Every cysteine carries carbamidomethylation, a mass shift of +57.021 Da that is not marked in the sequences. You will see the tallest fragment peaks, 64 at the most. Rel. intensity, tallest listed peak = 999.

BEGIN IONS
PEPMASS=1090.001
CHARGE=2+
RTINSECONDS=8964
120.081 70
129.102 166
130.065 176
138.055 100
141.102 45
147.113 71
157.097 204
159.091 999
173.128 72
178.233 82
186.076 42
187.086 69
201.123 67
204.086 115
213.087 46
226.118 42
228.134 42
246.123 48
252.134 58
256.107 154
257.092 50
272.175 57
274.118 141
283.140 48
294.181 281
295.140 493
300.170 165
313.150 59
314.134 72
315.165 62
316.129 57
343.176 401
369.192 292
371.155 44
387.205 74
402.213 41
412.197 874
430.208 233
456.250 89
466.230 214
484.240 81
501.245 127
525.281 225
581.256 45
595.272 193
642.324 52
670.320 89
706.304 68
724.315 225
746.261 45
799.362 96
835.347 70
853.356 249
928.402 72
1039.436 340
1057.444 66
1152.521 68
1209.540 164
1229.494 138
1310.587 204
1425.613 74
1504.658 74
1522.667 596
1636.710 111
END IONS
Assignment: [Carbamyl]-LWSLNPDTGLWEEEGDFK, high
Modified residues: carbamylation on the N-terminus; Molecular formula: C99H139N23O33; Monoisotopic mass: 2177.9906 Da; Explained intensity: 80%; Taxon: Homo sapiens
What each peak is: 120.081 immonium F | 129.102 a1 | 147.113 y1 | 157.097 b1 | 159.091 immonium W | 173.128 internal-SL-CO | 201.123 internal-SL | 213.087 internal-PD | 228.134 internal-LN | 246.123 internal-WS-CO | 256.107 internal-WS-H2O | 272.175 internal-LW-CO | 274.118 internal-WS | 294.181 y2 | 300.170 internal-LW | 314.134 internal-PDT | 315.165 internal-SLN | 316.129 internal-WE | 343.176 b2 | 369.192 internal-WSL-H2O | 371.155 internal-PDTG | 387.205 internal-WSL | 402.213 a3 | 412.197 b3-H2O | 430.208 b3 | 466.230 y4 | 484.240 internal-PDTGL | 501.245 internal-WSLN | 525.281 b4-H2O | 595.272 y5 | 670.320 internal-PDTGLW | 706.304 y6-H2O | 724.315 y6 | 835.347 y7-H2O | 853.356 y7 | 1039.436 y8 | 1152.521 y9 | 1209.540 y10 | 1310.587 y11 | 1425.613 y12 | 1504.658 y13-H2O | 1522.667 y13 | 1636.710 y14

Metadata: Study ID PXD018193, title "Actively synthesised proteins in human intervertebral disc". The material is from Homo sapiens. Digest: trypsin. Acquired on Orbitrap Fusion Lumos with HCD.